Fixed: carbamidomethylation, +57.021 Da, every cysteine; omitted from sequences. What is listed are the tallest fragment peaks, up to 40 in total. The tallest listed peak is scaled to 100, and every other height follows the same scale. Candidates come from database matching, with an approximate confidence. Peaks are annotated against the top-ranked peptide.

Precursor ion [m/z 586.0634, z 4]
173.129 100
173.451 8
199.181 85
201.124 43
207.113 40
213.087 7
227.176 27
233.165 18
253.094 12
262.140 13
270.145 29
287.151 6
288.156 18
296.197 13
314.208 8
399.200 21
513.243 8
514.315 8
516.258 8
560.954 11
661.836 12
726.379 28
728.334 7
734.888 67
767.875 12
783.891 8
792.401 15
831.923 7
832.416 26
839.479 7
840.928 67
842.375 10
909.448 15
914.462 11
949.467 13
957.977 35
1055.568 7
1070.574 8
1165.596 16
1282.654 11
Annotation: y2 +DK at 262.140; y3 +H at 399.200; y4 +N at 513.243; y6 +NT at 728.334; y7 +N at 842.375; y10 +PLI at 1165.596; y12²⁺ +FR at 734.888; y13²⁺ +D at 792.401; y14²⁺ +P at 840.928; y14³⁺ at 560.954; y15²⁺ +F at 914.462; y16²⁺ +S at 957.977; b2 +LL at 227.176; b3 +S at 314.208; y12-NH3²⁺ at 726.379; y13-NH3²⁺ at 783.891; y14-H2O²⁺ at 831.923; y14-NH3²⁺ at 832.416; y16-NH3²⁺ at 949.467; b3-H2O at 296.197; a2 at 199.181; int(LS-CO) at 173.129; int(LS) at 201.124; int(PD) at 213.087; int(HD) at 253.094; int(SLS-H2O) at 270.145; int(SLS) at 288.156; int(FRPL) at 514.315; int(PDFR) at 516.258
Hits:
1. LLSLSFPDFRPLINNTNHDK 0.99
Modifications: none
Elemental formula: C106H165N29O31
Calculated monoisotopic mass: 2340.2226 Da
Intensity explained: 83%
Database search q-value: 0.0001
From protein: DNA polymerase III, beta subunit (dnaN, D5RAM5)
Position in protein: 230-249
Species: Fusobacterium nucleatum
Neutral mass: 2340.224 Da
Residues whose order the peaks leave open: F9-R10, P11-I13, N15-T16, D19-K20

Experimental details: Biological source: Fusobacterium nucleatum subsp. nucleatum ATCC 23726. The digest was prepared with trypsin. Precursors were fragmented using HCD; instrument: Orbitrap Fusion.